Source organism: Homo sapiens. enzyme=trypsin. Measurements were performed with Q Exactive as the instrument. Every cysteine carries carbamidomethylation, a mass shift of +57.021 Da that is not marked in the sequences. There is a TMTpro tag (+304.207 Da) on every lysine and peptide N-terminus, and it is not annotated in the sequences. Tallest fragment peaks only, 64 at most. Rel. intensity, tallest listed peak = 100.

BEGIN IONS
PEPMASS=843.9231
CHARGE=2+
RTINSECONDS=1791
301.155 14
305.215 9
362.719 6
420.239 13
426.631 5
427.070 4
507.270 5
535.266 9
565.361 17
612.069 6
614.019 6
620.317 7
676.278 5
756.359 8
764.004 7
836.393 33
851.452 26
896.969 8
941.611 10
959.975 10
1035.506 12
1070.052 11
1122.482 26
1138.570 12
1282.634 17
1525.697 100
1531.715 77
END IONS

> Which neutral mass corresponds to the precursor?
(m/z − 1.00728) × 2 = 1685.832 Da.

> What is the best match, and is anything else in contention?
{"DEATDGGGDNK": 0.99}

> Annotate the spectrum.
836.393 (b5), 1122.482 (b9), 851.452 (y6), 565.361 (y2), 420.239 (b1), 1138.570 (y9), 305.215 (whole tag), 620.317 (b3)

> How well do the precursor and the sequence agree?
Against the calculated m/z of 843.9250, the error is -2.2 ppm.